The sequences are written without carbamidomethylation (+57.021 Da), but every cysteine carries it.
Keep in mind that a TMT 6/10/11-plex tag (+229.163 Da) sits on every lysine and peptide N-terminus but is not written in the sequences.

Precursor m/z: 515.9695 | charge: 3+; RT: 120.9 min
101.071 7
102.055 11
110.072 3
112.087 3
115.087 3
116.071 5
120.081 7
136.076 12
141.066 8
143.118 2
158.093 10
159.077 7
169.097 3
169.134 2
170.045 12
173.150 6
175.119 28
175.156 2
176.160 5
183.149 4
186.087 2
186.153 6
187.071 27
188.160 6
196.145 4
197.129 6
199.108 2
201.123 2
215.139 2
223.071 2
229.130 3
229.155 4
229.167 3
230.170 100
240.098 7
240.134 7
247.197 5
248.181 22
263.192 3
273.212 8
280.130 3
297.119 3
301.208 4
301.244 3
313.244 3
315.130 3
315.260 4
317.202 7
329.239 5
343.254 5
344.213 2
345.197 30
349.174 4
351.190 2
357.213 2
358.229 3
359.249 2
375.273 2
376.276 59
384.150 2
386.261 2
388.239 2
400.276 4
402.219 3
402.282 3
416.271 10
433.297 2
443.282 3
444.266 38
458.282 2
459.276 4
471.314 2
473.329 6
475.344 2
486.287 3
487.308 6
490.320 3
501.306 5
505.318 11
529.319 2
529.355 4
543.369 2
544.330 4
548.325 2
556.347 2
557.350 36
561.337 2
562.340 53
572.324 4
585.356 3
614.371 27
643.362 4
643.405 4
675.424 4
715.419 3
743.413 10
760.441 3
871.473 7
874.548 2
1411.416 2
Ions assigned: 376.276 (y1); 505.318 (y2); 562.340 (y3); 675.424 (y4); 345.197 (b1); 444.266 (b2); 557.350 (b3); 614.371 (b4); 743.413 (b5); 871.473 (b6); 359.249 (y1-NH3); 487.308 (y2-H2O); 544.330 (y3-H2O); 317.202 (a1); 416.271 (a2); 529.355 (a3); 715.419 (a5); 297.119 (GEQ-H2O internal); 315.130 (GEQ internal); 101.071 (immonium Q); 102.055 (immonium E); 230.170 (whole tag)
Hits: {"DVLGEQIGEK": "very high, 99%"}
Molecular formula: C62[13C]8H118N14[15N]2O22
Theoretical neutral mass: 1544.8816 Da
Precursor mass error: +3.3 ppm
Share of listed intensity explained: 54%
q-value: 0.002
Organism: Emiliania huxleyi

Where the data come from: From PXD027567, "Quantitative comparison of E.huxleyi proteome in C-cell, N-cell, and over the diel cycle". The sample was taken from Emiliania huxleyi. enzyme=trypsin. These are HCD spectra acquired on Q Exactive HF.